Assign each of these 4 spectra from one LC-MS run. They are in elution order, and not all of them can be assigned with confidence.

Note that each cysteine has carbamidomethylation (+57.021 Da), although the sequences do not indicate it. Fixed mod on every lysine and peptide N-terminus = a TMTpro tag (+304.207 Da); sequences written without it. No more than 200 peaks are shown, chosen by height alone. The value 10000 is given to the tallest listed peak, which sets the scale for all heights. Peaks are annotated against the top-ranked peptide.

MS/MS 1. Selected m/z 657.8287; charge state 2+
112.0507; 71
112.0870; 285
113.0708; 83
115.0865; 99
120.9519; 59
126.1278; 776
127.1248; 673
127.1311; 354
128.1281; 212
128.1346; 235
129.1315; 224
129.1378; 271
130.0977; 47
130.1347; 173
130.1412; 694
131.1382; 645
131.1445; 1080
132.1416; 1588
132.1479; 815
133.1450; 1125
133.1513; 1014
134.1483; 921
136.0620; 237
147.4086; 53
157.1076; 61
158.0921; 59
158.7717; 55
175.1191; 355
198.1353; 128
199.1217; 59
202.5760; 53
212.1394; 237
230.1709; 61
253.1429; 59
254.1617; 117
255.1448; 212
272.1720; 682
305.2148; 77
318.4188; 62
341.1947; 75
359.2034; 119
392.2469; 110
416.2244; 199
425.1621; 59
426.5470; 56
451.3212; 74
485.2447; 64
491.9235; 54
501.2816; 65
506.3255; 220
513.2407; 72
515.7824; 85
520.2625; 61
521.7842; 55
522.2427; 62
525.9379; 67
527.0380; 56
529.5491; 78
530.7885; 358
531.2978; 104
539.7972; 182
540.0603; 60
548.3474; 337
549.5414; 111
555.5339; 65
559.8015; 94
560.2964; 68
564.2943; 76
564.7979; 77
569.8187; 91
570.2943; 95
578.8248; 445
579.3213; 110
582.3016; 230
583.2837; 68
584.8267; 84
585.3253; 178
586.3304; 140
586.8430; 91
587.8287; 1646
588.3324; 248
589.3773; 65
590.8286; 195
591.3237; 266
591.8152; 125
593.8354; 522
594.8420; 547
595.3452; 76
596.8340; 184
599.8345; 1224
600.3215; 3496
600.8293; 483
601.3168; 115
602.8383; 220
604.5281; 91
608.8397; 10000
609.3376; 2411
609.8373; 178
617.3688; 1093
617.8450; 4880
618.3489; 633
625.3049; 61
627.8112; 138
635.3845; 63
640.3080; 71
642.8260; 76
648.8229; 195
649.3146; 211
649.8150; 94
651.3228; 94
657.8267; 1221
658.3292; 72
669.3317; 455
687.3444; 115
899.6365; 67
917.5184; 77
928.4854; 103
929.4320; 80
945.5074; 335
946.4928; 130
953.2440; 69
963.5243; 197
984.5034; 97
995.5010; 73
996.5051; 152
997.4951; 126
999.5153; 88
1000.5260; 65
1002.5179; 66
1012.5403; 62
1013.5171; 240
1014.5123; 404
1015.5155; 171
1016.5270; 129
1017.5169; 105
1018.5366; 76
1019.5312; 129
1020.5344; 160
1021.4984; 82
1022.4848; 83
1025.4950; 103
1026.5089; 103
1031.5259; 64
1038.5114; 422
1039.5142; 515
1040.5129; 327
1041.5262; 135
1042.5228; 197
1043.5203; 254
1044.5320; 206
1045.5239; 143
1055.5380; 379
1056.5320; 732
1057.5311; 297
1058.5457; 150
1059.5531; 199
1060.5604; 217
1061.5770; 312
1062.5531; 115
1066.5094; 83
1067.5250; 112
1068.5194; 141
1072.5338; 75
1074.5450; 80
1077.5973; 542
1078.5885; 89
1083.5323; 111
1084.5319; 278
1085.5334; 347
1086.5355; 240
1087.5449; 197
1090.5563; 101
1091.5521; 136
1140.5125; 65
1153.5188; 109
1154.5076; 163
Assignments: 175.1191 y1 | 272.1720 y2 | 359.2034 y3 | 416.2244 y4 | 392.2469 b1 | 548.3474 b2 | 522.2427 b7^2+ | 157.1076 y1-H2O | 158.0921 y1-NH3 | 254.1617 y2-H2O | 255.1448 y2-NH3 | 341.1947 y3-H2O | 485.2447 y5-H2O | 582.3016 y6-H2O | 583.2837 y6-NH3 | 669.3317 y7-H3PO4 | 617.3688 b3-H3PO4 | 945.5074 b7-H3PO4 | 513.2407 b7-H2O^2+ | 521.7842 b8-H3PO4^2+ | 608.8397 p-H3PO4^2+ | 648.8229 p-H2O^2+ | 649.3146 p-NH3^2+ | 657.8267 p^2+ | 112.0870 imm. R-NH3 | 305.2148 intact tag | 126.1278 reporter | 127.1248 reporter | 127.1311 reporter | 128.1281 reporter | 128.1346 reporter | 129.1315 reporter | 129.1378 reporter | 130.1347 reporter | 130.1412 reporter | 131.1382 reporter | 131.1445 reporter | 132.1416 reporter | 132.1479 reporter | 133.1450 reporter | 133.1513 reporter | 134.1483 reporter | 609.3376 p-H3PO4^2+ isotope | 609.8373 p-H3PO4^2+ 2nd isotope | 649.8150 p-NH3^2+ isotope | 658.3292 p^2+ isotope
Possible identities:
* SRS[Phospho]PSGSPR, probability 98%

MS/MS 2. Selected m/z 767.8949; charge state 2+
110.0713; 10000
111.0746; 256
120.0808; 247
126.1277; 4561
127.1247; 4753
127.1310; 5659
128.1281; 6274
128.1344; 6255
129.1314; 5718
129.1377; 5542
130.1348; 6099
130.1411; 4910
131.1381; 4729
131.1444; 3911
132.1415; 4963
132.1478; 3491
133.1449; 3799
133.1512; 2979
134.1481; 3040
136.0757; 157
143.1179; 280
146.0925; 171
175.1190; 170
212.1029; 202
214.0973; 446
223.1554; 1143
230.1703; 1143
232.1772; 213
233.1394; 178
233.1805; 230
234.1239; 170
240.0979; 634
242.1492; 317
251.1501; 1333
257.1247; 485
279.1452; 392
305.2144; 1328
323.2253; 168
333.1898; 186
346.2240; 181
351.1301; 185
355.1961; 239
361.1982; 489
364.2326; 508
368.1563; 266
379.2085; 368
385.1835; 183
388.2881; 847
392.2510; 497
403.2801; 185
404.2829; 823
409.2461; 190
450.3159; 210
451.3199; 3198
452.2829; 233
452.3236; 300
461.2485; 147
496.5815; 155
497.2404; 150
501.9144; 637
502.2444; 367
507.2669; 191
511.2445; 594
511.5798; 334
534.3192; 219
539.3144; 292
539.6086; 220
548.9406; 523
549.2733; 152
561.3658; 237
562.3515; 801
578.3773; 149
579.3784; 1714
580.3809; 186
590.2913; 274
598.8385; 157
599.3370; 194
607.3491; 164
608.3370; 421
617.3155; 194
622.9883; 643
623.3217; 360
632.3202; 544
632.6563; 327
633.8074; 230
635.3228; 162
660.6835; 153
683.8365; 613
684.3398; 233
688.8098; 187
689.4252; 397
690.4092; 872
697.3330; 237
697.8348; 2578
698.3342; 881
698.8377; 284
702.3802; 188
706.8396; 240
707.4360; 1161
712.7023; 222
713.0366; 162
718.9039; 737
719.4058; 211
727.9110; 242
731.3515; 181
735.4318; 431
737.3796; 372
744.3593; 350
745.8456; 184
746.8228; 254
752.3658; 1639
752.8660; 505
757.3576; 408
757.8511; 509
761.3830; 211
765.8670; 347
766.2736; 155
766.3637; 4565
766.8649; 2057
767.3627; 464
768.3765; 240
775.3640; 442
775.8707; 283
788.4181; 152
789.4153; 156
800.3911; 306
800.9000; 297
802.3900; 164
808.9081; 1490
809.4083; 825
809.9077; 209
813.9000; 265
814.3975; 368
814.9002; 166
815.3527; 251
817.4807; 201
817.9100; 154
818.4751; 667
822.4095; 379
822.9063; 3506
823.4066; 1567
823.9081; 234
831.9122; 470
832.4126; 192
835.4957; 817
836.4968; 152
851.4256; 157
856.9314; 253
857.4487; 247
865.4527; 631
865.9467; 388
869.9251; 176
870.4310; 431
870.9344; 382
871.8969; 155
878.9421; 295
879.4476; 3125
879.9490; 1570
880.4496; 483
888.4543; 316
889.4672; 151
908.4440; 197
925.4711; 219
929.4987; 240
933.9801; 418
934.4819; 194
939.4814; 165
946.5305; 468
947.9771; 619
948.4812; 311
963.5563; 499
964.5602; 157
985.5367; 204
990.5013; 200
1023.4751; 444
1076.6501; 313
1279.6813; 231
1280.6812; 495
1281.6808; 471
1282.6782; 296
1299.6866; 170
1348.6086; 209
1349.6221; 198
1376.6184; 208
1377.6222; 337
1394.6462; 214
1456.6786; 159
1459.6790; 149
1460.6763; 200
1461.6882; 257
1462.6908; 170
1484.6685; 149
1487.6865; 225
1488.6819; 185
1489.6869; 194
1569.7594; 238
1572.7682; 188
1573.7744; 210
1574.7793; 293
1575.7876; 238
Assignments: 451.3199 y1 | 579.3784 y2 | 452.2829 b1 | 539.3144 b2 | 702.3802 b3 | 789.4153 b4 | 561.3658 y2-H2O | 562.3515 y2-NH3 | 735.4318 y4-H3PO4 | 985.5367 y6-H3PO4 | 718.9039 p-H3PO4^2+ | 120.0808 imm. F | 136.0757 imm. Y | 305.2144 intact tag | 126.1277 reporter | 127.1247 reporter | 127.1310 reporter | 128.1281 reporter | 128.1344 reporter | 129.1314 reporter | 129.1377 reporter | 130.1348 reporter | 130.1411 reporter | 131.1381 reporter | 131.1444 reporter | 132.1415 reporter | 132.1478 reporter | 133.1449 reporter | 133.1512 reporter | 134.1481 reporter | 452.3236 y1 isotope | 580.3809 y2 isotope | 719.4058 p-H3PO4^2+ isotope
Possible identities:
* FSYSS[Phospho]QK, probability 60%
* FSYSQS[Phospho]K, probability 10%
* FSYS[Phospho]QSK, probability 5%

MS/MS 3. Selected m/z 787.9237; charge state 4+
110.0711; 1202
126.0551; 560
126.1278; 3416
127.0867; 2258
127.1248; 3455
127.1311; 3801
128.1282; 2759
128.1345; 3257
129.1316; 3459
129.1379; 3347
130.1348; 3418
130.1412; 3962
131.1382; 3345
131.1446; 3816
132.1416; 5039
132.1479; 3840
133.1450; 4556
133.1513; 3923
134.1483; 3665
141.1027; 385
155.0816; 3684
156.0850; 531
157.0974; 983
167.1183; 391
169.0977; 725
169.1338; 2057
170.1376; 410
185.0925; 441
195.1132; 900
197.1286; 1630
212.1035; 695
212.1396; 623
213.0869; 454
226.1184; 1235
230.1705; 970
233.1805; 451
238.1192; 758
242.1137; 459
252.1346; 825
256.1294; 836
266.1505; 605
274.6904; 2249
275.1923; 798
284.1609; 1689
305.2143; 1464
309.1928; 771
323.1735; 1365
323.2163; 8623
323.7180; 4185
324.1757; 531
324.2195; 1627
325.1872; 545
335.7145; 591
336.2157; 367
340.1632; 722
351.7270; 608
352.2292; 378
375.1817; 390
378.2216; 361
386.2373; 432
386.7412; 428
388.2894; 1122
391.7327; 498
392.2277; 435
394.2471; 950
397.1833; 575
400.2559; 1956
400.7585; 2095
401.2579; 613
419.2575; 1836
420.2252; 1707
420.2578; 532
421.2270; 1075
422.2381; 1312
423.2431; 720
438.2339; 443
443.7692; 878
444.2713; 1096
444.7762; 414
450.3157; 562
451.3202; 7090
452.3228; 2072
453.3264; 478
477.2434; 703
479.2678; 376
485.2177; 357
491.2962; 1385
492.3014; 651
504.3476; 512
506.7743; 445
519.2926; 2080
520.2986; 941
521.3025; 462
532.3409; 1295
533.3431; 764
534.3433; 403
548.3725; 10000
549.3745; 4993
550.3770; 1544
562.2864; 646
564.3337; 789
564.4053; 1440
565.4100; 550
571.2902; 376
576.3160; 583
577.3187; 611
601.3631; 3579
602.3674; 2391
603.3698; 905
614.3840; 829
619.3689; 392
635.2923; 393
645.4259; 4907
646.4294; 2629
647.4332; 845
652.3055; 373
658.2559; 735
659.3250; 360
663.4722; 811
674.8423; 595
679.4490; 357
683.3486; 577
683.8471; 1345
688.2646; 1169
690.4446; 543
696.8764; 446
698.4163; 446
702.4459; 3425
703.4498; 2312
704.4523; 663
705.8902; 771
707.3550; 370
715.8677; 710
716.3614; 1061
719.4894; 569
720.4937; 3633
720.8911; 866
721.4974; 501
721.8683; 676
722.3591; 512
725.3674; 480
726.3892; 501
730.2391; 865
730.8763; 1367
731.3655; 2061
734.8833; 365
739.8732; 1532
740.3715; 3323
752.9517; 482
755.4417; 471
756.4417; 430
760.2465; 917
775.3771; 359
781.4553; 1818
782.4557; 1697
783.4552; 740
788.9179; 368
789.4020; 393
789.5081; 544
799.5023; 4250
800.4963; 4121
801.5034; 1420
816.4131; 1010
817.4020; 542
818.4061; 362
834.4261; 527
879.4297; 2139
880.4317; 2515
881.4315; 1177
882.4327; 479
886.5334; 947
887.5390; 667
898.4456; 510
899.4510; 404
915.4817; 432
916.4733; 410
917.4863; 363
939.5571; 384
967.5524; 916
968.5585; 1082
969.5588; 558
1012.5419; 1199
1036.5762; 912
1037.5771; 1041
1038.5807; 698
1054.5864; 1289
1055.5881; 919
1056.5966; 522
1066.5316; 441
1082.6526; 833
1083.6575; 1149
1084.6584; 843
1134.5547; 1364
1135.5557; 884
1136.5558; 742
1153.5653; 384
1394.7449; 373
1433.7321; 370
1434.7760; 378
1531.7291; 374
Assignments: 451.3202 y1 | 548.3725 y2 | 274.6904 y2^2+ | 645.4259 y3 | 323.2163 y3^2+ | 702.4459 y4 | 351.7270 y4^2+ | 799.5023 y5 | 400.2559 y5^2+ | 886.5334 y6 | 443.7692 y6^2+ | 1082.6526 y8 | 419.2575 b1 | 532.3409 b2 | 601.3631 b3-H3PO4 | 698.4163 b4-H3PO4 | 879.4297 b5-H2O | 967.5524 b7-H3PO4 | 1054.5864 b8-H3PO4 | 1134.5547 b8-H2O | 504.3476 a2 | 127.0867 int GP-CO | 141.1027 int PA-CO | 155.0816 int GP | 157.0974 int SP-CO | 167.1183 int PP-CO | 169.0977 int PA | 169.1338 int VP-CO | 185.0925 int SP | 195.1132 int PP | 197.1286 int VP | 212.1035 int PN | 226.1184 int PQ | 238.1192 int PAS-H2O | 242.1137 int SPG | 252.1346 int GPP | 256.1294 int PAS | 266.1505 int PVS-H2O | 284.1609 int PVS | 323.1735 int PPQ | 325.1872 int PQV | 340.1632 int PNQ | 397.1833 int PNQG | 420.2252 int PPPQ | 422.2381 int PPQV | 438.2339 int PVSPG | 519.2926 int PPPQV | 305.2143 intact tag | 126.1278 reporter | 127.1248 reporter | 127.1311 reporter | 128.1282 reporter | 128.1345 reporter | 129.1316 reporter | 129.1379 reporter | 130.1348 reporter | 130.1412 reporter | 131.1382 reporter | 131.1446 reporter | 132.1416 reporter | 132.1479 reporter | 133.1450 reporter | 133.1513 reporter | 134.1483 reporter | 156.0850 int GP isotope | 170.1376 int VP-CO isotope | 275.1923 y2^2+ isotope | 323.7180 y3^2+ isotope | 324.1757 int PPQ isotope | 324.2195 y3^2+ 2nd isotope | 352.2292 y4^2+ isotope | 420.2578 b1 isotope | 423.2431 int PPQV isotope | 452.3228 y1 isotope | 453.3264 y1 2nd isotope | 520.2986 int PPPQV isotope | 521.3025 int PPPQV 2nd isotope | 533.3431 b2 isotope | 534.3433 b2 2nd isotope | 549.3745 y2 isotope | 550.3770 y2 2nd isotope | 602.3674 b3-H3PO4 isotope | 603.3698 b3-H3PO4 2nd isotope | 646.4294 y3 isotope | 647.4332 y3 2nd isotope | 703.4498 y4 isotope | 704.4523 y4 2nd isotope | 887.5390 y6 isotope | 968.5585 b7-H3PO4 isotope | 969.5588 b7-H3PO4 2nd isotope | 1055.5881 b8-H3PO4 isotope | 1056.5966 b8-H3PO4 2nd isotope | 1135.5557 b8-H2O isotope | 1136.5558 b8-H2O 2nd isotope
Possible identities:
* NLS[Phospho]PTPASPNQGPPPQVPVSPGPPK, probability 98%

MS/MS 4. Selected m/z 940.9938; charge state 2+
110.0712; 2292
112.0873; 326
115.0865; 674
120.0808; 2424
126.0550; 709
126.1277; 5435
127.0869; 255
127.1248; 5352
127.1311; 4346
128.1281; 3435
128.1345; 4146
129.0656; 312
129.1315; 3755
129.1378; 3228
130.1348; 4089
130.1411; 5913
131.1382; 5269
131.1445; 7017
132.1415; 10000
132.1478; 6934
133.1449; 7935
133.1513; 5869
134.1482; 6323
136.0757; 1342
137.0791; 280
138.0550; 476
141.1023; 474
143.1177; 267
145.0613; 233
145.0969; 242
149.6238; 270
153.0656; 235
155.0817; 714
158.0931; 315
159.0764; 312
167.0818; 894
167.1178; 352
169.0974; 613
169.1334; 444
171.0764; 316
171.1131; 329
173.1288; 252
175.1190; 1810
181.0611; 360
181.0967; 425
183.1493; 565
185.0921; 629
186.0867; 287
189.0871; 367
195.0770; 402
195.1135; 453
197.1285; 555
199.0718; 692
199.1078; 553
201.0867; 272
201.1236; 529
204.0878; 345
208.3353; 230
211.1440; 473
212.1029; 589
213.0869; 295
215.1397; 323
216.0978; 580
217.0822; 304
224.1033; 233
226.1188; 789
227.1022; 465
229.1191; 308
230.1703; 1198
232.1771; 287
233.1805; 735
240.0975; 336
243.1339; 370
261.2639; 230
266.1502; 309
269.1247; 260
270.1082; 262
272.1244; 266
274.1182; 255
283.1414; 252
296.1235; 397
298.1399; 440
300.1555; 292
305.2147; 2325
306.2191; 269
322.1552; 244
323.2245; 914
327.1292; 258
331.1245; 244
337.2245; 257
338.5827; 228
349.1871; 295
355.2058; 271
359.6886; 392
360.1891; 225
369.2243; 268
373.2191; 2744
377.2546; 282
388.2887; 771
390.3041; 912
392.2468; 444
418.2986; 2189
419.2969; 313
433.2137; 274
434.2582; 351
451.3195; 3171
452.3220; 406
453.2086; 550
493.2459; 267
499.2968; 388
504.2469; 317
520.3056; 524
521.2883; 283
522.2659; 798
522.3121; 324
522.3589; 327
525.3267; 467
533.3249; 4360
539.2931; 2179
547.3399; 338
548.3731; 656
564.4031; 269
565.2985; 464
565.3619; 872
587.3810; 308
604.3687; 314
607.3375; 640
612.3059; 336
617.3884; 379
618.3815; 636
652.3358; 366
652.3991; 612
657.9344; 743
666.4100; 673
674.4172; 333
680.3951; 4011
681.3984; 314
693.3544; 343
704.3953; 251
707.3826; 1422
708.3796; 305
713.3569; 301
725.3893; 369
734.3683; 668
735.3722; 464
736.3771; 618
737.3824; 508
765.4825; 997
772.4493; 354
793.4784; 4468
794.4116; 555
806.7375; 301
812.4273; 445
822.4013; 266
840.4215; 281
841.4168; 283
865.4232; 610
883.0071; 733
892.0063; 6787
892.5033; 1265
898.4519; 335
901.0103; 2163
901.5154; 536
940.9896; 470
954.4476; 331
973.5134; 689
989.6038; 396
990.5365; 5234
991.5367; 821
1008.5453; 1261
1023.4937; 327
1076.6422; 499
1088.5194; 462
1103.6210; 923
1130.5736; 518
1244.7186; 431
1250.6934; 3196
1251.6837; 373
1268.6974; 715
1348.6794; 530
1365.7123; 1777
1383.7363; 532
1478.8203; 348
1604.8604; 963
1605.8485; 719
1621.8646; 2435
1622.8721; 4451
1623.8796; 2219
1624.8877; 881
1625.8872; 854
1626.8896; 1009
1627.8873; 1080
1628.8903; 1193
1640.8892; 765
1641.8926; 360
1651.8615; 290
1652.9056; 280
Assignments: 175.1190 y1 | 373.2191 y3 | 1088.5194 y10 | 1348.6794 y12 | 418.2986 b1 | 533.3249 b2 | 680.3951 b3 | 793.4784 b4 | 989.6038 b6 | 1076.6422 b7 | 1244.7186 b9 | 158.0931 y1-NH3 | 355.2058 y3-H2O | 539.2931 y5-H3PO4 | 707.3826 y7-H3PO4 | 794.4116 y8-H3PO4 | 990.5365 y10-H3PO4 | 1103.6210 y11-H3PO4 | 1250.6934 y12-H3PO4 | 1365.7123 y13-H3PO4 | 390.3041 a1 | 652.3991 a3 | 765.4825 a4 | 892.0063 p-H3PO4^2+ | 141.1023 int PA-CO | 167.0818 int SP-H2O | 169.0974 int PA | 169.1334 int PV-CO | 171.1131 int PT-CO | 181.0967 int PT-H2O | 183.1493 int IP-CO | 185.0921 int SP | 197.1285 int PV | 199.1078 int PT | 211.1440 int IP | 266.1502 int PAP | 112.0873 imm. R-NH3 | 120.0808 imm. F | 305.2147 intact tag | 126.1277 reporter | 127.1248 reporter | 127.1311 reporter | 128.1281 reporter | 128.1345 reporter | 129.1315 reporter | 129.1378 reporter | 130.1348 reporter | 130.1411 reporter | 131.1382 reporter | 131.1445 reporter | 132.1415 reporter | 132.1478 reporter | 133.1449 reporter | 133.1513 reporter | 134.1482 reporter | 306.2191 intact tag isotope | 681.3984 b3 isotope | 708.3796 y7-H3PO4 isotope | 892.5033 p-H3PO4^2+ isotope | 991.5367 y10-H3PO4 isotope
Possible identities:
* IDFIPVSPAPS[Phospho]PTR, probability 99%

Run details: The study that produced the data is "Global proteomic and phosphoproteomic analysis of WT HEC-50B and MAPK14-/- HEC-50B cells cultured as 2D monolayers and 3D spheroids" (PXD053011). Derived from Homo sapiens. Proteins were subjected to digestion with trypsin. The peptide ions were fragmented by HCD; the mass spectrometer was Orbitrap Exploris 480.